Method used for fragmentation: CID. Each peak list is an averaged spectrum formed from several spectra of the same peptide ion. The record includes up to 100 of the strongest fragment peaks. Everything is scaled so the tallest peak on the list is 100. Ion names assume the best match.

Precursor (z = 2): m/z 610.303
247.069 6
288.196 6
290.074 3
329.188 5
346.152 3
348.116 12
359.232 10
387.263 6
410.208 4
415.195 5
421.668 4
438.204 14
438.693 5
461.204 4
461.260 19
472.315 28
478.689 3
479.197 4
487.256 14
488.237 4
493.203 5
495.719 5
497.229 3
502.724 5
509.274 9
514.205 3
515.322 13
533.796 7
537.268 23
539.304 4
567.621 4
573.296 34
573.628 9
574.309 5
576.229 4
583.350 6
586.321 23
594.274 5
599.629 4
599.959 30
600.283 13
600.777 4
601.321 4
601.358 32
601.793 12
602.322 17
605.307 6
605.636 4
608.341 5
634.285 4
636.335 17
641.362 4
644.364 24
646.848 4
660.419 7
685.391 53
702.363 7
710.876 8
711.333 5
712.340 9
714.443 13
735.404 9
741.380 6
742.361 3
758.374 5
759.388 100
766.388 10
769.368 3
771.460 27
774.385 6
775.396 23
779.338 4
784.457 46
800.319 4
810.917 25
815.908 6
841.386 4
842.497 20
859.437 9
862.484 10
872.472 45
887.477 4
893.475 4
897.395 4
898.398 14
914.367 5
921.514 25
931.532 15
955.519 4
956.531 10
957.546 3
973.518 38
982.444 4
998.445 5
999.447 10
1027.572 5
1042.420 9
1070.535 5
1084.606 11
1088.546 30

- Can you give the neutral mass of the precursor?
  1218.591 Da, which is the difference m/z − 1.00728 multiplied by 2.

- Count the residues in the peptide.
  The peptide has 10 residues.

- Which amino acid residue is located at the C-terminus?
  Arginine, symbol R.

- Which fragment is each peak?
  759.388 y(6) | 872.472 y(7) | 973.518 y(8) | 1088.546 y(9) | 644.364 y(5) | 487.256 y(8) 2+ | 515.322 y(4) | 601.793 precursor-NH3 2+ | 348.116 b(3) | 288.196 y(2) | 387.263 y(3) | 247.069 b(2) | 741.380 y(6)-H2O | 914.367 b(8)-H2O | 1070.535 y(9)-H2O | 576.229 b(5) | 461.204 b(4) | 955.519 y(8)-H2O | 742.361 y(6)-NH3

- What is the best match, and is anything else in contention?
  MDTLDEQVIR, secure

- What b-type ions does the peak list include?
  b2, b3, b4 and b5.

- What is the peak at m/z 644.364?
  Assignment for m/z 644.364: y(5), i.e. the last 5 residues (EQVIR), charge 1+.